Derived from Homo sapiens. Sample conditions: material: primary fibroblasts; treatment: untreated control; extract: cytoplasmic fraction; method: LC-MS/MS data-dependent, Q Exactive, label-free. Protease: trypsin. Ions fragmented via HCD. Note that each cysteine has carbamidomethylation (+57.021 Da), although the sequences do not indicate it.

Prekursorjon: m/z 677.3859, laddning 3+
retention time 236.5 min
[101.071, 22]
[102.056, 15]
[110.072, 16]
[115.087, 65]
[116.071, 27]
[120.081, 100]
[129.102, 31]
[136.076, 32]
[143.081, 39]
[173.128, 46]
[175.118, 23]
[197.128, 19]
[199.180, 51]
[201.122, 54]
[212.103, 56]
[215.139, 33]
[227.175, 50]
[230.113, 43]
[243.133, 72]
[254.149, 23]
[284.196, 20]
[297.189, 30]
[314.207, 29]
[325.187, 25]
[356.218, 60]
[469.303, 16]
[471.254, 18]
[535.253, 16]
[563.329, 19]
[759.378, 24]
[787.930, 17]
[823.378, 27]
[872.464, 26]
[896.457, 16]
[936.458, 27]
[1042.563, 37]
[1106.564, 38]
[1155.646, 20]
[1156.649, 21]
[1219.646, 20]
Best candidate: AASLLLEILGLLCKSM(ox)GPK
Probability: 0.90
Modifications: oxidation on M16
Formula: C90H160N22O26S2
Calculated mass: 2029.1316 Da
Precursor error: +2.1 ppm
Bond coverage: 8 of 18
Protein: Eukaryotic translation initiation factor 4 gamma 1 (EIF4G1, Q04637)
Protein positions: 1372-1390
Protein's organism: Homo sapiens
Precursor neutral mass: 2029.136 Da
Labelled peaks:
[101.071, 22] "?"
[102.056, 15] "immonium E"
[110.072, 16] "?"
[115.087, 65] "a2"
[116.071, 27] "?"
[120.081, 100] "?"
[129.102, 31] "y1-18"
[136.076, 32] "?"
[143.081, 39] "b2"
[173.128, 46] "?"
[175.118, 23] "?"
[197.128, 19] "?"
[199.180, 51] "?"
[201.122, 54] "?"
[212.103, 56] "b3-18"
[215.139, 33] "?"
[227.175, 50] "?"
[230.113, 43] "b3"
[243.133, 72] "?"
[254.149, 23] "?"
[284.196, 20] "internal ILG"
[297.189, 30] "?"
[314.207, 29] "internal SLL"
[325.187, 25] "b4-18"
[356.218, 60] "internal LLE"
[469.303, 16] "internal LLLE"
[471.254, 18] "y5-64"
[535.253, 16] "y5"
[563.329, 19] "?"
[759.378, 24] "y7-64"
[787.930, 17] "y14^2"
[823.378, 27] "y7"
[872.464, 26] "y8-64"
[896.457, 16] "?"
[936.458, 27] "y8"
[1042.563, 37] "y10-64"
[1106.564, 38] "y10"
[1155.646, 20] "y11-64"
[1156.649, 21] "y11-64 iso1"
[1219.646, 20] "y11"